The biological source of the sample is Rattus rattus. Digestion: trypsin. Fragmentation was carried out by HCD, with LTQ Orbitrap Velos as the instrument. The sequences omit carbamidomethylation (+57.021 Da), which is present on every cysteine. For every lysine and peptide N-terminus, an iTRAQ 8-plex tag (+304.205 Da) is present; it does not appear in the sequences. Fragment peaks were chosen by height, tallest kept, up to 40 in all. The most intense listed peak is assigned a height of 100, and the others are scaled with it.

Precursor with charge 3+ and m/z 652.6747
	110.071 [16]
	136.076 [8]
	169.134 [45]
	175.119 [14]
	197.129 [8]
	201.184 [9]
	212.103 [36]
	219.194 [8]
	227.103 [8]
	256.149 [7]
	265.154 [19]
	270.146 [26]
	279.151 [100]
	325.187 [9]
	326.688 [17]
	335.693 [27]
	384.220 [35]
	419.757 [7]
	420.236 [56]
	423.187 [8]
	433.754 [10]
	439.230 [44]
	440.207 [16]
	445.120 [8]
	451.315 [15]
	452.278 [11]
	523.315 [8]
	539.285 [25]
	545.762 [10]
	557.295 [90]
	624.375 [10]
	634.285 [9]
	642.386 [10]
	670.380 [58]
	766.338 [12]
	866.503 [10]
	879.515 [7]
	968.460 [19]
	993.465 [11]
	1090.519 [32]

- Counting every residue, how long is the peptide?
  The peptide has 14 residues.

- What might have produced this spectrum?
  N[Deamidated]HLPVPNLDPDTYR
Confidence: almost certain, 99%

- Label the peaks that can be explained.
  * 175.119 = y1
* 439.230 = y3
* 766.338 = y6
* 440.207 = y7²⁺
* 993.465 = y8
* 1090.519 = y9
* 545.762 = y9²⁺
* 420.236 = b1
* 557.295 = b2
* 279.151 = b2²⁺
* 670.380 = b3
* 335.693 = b3²⁺
* 384.220 = b4²⁺
* 866.503 = b5
* 433.754 = b5²⁺
* 634.285 = y5-NH3
* 270.146 = b2-H2O²⁺
* 326.688 = b3-H2O²⁺
* 642.386 = a3
* 169.134 = int PV-CO
* 197.129 = int PV
* 212.103 = int PN
* 325.187 = int PNL
* 110.071 = imm H
* 136.076 = imm Y